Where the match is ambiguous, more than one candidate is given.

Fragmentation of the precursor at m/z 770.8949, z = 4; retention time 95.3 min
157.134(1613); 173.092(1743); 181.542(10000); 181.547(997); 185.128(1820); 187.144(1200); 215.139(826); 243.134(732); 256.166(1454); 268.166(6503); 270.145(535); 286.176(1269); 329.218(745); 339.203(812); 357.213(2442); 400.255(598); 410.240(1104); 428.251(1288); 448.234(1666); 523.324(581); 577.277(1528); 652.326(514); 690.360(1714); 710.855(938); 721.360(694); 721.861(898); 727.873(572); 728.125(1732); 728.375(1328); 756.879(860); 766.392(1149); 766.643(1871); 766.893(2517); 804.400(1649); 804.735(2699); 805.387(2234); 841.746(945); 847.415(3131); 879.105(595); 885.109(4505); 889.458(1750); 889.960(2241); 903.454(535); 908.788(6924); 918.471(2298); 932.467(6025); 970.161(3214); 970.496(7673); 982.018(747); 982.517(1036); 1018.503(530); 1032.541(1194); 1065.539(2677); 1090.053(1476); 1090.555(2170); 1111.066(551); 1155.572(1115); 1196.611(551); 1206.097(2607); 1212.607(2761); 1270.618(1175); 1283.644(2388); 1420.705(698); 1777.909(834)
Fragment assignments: 970.496 is y26³⁺ iso1, 908.788 is y24³⁺, 268.166 is b3-H2O, 932.467 is y25³⁺, 885.109 is y23³⁺, 970.161 is y26³⁺, 847.415 is y22³⁺, 1212.607 is y10, 804.735 is y21³⁺ iso1, 1065.539 is y9, 1206.097 is y21²⁺, 766.893 is prec-NH3⁴⁺ iso1, 357.213 is b4, 1283.644 is y11, 918.471 is y8, 889.960 is y15²⁺ iso1, 805.387 is y7, 1090.555 is y19²⁺ iso1, 766.643 is prec-NH3⁴⁺, 185.128 is internal LA, 889.458 is y15²⁺, 173.092 is b2, 728.125 is y26⁴⁺ iso1, 690.360 is y6, 448.234 is y4, 804.400 is y21³⁺, 157.134 is internal LA-CO, 577.277 is y5, 1090.053 is y19²⁺, 256.166 is internal LAA, 728.375 is y26⁴⁺ iso2, 428.251 is b5, 286.176 is b3, 187.144 is internal TL-CO, 1032.541 is y18²⁺, 1270.618 is y22²⁺, 766.392 is prec-H2O⁴⁺, 1155.572 is y20²⁺, 410.240 is b5-H2O, 982.517 is y17²⁺ iso1, 710.855 is y12²⁺, 1777.909 is y15, 215.139 is internal TL, 339.203 is b4-H2O, 982.018 is y17²⁺, 329.218 is a4, 243.134 is internal LE, 1420.705 is y12, 400.255 is a5, 523.324 is b6-H2O, 727.873 is y26⁴⁺, 652.326 is b13²⁺
Candidate peptides:
* ATLAALETMDTGKPFLHAFFIDLEGCIR (0.99)
Chemical formula: C140H218N34O40S2; Protein's organism: Homo sapiens

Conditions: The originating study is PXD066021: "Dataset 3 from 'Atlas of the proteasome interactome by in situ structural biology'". The sample was prepared from Homo sapiens. Proteasomes in HCT116 cells with a biotin-tagged RPN11 subunit were crosslinked in situ with SDA and UV light. Crosslinked proteasomes were pulled down and analysed by crosslinking mass spectrometry to map interactions. Crosslinked peptides were enriched by size-exclusion and strong cation exchange fractionation. Experimental condition: strain: HCT116; material: cells; genotype: RPN11 biotin-TEV tagged knock-in; treatment: in situ SDA UV crosslinking. Peptides were produced with trypsin as the protease. MS used: Orbitrap Eclipse.